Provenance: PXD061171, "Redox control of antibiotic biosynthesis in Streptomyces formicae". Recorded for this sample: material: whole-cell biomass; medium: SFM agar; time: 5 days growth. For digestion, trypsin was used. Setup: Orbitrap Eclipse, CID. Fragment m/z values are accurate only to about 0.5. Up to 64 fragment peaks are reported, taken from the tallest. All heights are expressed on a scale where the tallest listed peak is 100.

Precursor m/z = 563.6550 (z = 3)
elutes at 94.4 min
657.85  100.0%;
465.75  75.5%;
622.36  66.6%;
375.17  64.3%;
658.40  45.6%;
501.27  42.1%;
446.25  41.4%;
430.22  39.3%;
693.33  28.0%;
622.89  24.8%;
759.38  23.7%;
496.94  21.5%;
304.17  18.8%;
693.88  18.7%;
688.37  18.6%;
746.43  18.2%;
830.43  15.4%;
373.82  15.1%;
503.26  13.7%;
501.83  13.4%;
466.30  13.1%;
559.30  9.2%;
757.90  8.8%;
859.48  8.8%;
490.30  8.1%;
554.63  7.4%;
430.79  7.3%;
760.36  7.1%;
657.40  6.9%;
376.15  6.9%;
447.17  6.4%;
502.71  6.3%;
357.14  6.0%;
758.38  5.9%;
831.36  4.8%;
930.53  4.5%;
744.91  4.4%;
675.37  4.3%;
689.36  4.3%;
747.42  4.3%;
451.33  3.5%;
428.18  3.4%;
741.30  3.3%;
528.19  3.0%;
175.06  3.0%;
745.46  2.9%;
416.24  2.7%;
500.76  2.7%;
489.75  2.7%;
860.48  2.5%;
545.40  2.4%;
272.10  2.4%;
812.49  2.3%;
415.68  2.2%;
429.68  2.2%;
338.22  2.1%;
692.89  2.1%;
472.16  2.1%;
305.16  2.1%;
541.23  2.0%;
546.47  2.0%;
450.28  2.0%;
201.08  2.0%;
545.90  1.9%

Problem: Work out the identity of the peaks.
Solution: {"175.06": "y1 +R", "304.17": "y2 +E", "375.17": "y3 +A", "446.25": "y4 +A", "559.30": "y5 +L", "688.37": "y6 +E", "759.38": "y7 +A", "830.43": "y8 +A", "415.68": "y8 2+", "472.16": "y9 2+ +I", "675.37": "b4", "746.43": "b5 +A", "373.82": "b5 2+", "859.48": "b6 +I", "430.22": "b6 2+", "930.53": "b7 +A", "465.75": "b7 2+", "501.27": "b8 2+ +A", "622.36": "b10 2+ +EL", "693.33": "b12 2+ +AA", "757.90": "b13 2+ +E", "357.14": "y3-H2O", "428.18": "y4-H2O", "657.85": "b11 2+ or y13 2+", "447.17": "y4 13C", "689.36": "y6 13C", "747.42": "b5 13C", "760.36": "y7 13C", "831.36": "y8 13C", "860.48": "b6 13C"}

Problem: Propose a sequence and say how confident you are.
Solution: [+304.2071]-AGLEAIAAELAAER
How sure: 99%
Lower-ranked matches: -

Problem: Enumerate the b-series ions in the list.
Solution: b4, b5, b6, b7, b8, b10, b12 and b13.

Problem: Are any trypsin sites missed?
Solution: No missed sites.

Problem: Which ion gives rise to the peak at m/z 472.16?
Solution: m/z 472.16 is due to y9 2+, that is, the last 9 residues (IAAELAAER), charge 2+.